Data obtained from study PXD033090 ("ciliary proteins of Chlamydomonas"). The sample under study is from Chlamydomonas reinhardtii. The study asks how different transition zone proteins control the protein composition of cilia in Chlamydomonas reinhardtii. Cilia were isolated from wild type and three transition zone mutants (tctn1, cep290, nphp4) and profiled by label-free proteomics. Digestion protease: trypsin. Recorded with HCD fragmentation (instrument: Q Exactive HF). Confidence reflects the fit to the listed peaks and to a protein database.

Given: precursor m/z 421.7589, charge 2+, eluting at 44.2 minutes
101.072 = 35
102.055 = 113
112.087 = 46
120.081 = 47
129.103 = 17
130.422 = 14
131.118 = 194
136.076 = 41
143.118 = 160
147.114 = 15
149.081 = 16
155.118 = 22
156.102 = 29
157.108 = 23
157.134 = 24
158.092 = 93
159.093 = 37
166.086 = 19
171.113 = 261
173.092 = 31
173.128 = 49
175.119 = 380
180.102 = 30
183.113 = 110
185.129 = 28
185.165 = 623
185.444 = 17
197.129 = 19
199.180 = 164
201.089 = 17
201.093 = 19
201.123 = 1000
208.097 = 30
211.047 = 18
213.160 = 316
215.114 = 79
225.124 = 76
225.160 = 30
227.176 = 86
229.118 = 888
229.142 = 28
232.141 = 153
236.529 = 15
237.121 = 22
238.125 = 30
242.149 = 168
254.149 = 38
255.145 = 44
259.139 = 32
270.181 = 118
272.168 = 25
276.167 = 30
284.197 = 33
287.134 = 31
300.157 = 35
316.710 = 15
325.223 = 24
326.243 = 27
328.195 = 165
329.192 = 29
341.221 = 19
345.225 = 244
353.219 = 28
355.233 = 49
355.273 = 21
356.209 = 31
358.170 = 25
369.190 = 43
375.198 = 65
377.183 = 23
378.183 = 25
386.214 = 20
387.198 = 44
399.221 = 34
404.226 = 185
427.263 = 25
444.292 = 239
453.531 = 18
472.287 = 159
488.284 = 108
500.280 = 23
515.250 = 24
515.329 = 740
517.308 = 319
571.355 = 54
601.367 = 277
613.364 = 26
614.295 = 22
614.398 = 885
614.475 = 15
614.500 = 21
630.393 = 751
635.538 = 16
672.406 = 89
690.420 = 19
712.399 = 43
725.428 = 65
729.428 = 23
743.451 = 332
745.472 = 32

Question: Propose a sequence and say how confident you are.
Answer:
#1 VEVAVLGR [almost certain]

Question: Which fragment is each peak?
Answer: 102.055 = imm(E); 112.087 = imm(R-NH3); 143.118 = int VA-CO; 157.108 = y1-H2O; 158.092 = y1-NH3; 171.113 = int VA; 175.119 = y1; 185.165 = int VL-CO; 201.123 = a2; 213.160 = int VL; 215.114 = y2-NH3; 229.118 = b2; 232.141 = y2; 270.181 = int VAV; 284.197 = int AVL; 300.157 = int EVA; 328.195 = y3-NH3; 341.221 = int AVLG; 345.225 = y3; 399.221 = b4; 427.263 = y4-NH3; 444.292 = y4; 515.329 = y5; 614.398 = y6; 725.428 = y7-H2O

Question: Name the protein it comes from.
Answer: cGMP-dependent protein kinase (CPKG1, Q695H0), residues 359 to 366.

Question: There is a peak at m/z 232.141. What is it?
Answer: The signal at m/z 232.141 corresponds to y2, namely the last 2 residues (GR), charge 1+.

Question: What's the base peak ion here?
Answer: The identity of the m/z 201.123 peak is a2: the first 2 residues (VE), charge 1+, minus CO.